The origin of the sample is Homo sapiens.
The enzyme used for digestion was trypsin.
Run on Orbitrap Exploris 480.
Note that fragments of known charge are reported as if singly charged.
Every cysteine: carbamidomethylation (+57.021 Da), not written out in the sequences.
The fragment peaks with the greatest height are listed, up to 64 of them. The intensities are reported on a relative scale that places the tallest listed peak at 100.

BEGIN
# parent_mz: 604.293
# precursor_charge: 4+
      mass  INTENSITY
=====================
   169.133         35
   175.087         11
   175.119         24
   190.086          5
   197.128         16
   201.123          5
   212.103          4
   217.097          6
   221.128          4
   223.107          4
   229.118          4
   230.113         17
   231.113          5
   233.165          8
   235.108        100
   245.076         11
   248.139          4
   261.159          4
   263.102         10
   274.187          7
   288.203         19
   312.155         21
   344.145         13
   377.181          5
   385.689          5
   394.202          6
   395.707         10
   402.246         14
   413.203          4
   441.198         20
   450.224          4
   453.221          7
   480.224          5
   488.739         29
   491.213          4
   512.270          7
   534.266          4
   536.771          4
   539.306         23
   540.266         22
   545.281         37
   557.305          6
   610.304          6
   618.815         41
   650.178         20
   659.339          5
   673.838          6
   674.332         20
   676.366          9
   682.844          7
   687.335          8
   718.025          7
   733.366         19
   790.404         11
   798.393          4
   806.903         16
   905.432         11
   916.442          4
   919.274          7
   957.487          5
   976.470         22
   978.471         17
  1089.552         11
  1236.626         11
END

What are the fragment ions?
169.133 -> internal PV-28; 175.119 -> y1; 197.128 -> internal PV; 201.123 -> internal EV-28; 212.103 -> internal TQ-18; 229.118 -> internal EV; 230.113 -> internal TQ; 233.165 -> internal FL-28; 235.108 -> a2; 245.076 -> internal N[Deamidated]E; 261.159 -> internal FL; 263.102 -> b2; 274.187 -> y2; 312.155 -> internal PVN[Deamidated]; 344.145 -> internal VN[Deamidated]E; 377.181 -> internal FTQ; 395.707 -> y6^2+; 402.246 -> y3; 441.198 -> internal PVN[Deamidated]E; 453.221 -> y7^2+; 480.224 -> y8-17^2+; 488.739 -> y8^2+; 491.213 -> internal N[Deamidated]EVF; 536.771 -> y9-17^2+; 539.306 -> y4; 540.266 -> internal PVN[Deamidated]EV; 545.281 -> y9^2+; 610.304 -> y10-17^2+; 618.815 -> y10^2+; 659.339 -> y5-17; 673.838 -> y11-18^2+; 674.332 -> y11-17^2+; 676.366 -> y5; 682.844 -> y11^2+; 687.335 -> internal PVN[Deamidated]EVF; 718.025 -> y18^3+; 733.366 -> y12^2+; 790.404 -> y6; 798.393 -> y13-17^2+; 806.903 -> y13^2+; 905.432 -> y7; 976.470 -> y8; 978.471 -> y16^2+; 1089.552 -> y9; 1236.626 -> y10

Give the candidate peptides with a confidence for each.
DFPVN[Deamidated]EVFTQFLADNHHQVR [highly likely]

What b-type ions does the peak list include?
b2.

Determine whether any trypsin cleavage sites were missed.
No missed sites.

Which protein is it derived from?
Serine-protein kinase ATM (ATM, Q13315), residues 1067 to 1086.

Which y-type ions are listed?
y1, y2, y3, y4, y5, y6, y7, y8, y9, y10, y11, y12, y13, y16 and y18.